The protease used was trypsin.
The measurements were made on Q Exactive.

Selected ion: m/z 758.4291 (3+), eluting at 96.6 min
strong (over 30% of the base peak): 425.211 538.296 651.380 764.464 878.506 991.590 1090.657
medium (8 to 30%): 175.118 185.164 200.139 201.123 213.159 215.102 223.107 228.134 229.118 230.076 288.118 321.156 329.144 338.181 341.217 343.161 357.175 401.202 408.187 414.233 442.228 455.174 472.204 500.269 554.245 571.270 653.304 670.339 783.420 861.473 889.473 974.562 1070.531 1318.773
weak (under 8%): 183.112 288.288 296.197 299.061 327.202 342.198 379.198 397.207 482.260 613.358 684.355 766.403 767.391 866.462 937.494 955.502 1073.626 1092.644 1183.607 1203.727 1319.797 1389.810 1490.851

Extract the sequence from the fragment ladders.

The 3+ precursor at m/z 758.4291 corresponds to a neutral mass of 2272.265 Da.

For the y series, read from the C-terminus and start from water plus a proton (19.018):
y1 175.118: +156.100 = R
y2 338.181: +163.063 = Y
y3 425.211: +87.030 = S
y4 538.296: +113.085 = L/I
y5 651.380: +113.084 = L/I
y6 764.464: +113.084 = L/I
y7 878.506: +114.042 = N
y8 991.590: +113.084 = L/I
y9 1090.657: +99.067 = V
y11 1318.773: +228.116 = tentatively D + L/I, or E + V, order unknown
y12 1389.810: +71.037 = A
y13 1490.851: +101.041 = T
Beyond the last y ion, up to the whole peptide (MH+): 782.42 = a gap, not read here

b ladder as read from the N-terminus, with a proton (1.007) as the base:
b2 215.102: +214.095 = tentatively D + V, order unknown
b3 329.144: +114.042 = N
b4 442.228: +113.084 = L/I
b5 571.270: +129.042 = E
b6 670.339: +99.069 = V
b7 783.420: +113.081 = L/I
b9 955.502: +172.082 = tentatively A + T, order unknown
b10 1070.531: +115.029 = D
b11 1183.607: +113.076 = L/I

Combined: {214.095}NLEVLTADLVLNLLLSYR. These steps give only the mass of each gap. L = Leu or Ile.

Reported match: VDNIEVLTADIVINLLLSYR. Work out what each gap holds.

214.095: VD, 214.095 by calculation
Its calculated mass is 2272.268 Da, and the precursor gives 2272.265.

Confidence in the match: confident, 99%
Annotation:
175.118 → y1
183.112 → internal LS-H2O
185.164 → internal VL-CO
200.139 → internal NI-CO
201.123 → internal LS
213.159 → internal VL
215.102 → b2
228.134 → internal NI
229.118 → internal EV
230.076 → internal DN
288.118 → internal TAD
321.156 → y2-NH3
327.202 → internal VIN
329.144 → b3
338.181 → y2
341.217 → internal INL
342.198 → internal IEV
343.161 → internal DNI
357.175 → internal NIE
401.202 → internal LTAD
408.187 → y3-NH3
414.233 → a4
425.211 → y3
442.228 → b4
472.204 → internal DNIE
538.296 → y4
554.245 → b5-NH3
571.270 → b5
651.380 → y5
670.339 → b6
764.464 → y6
783.420 → b7
861.473 → y7-NH3
866.462 → b8-H2O
878.506 → y7
937.494 → b9-H2O
955.502 → b9
974.562 → y8-NH3
991.590 → y8
1070.531 → b10
1073.626 → y9-NH3
1090.657 → y9
1183.607 → b11
1318.773 → y11
1389.810 → y12
1490.851 → y13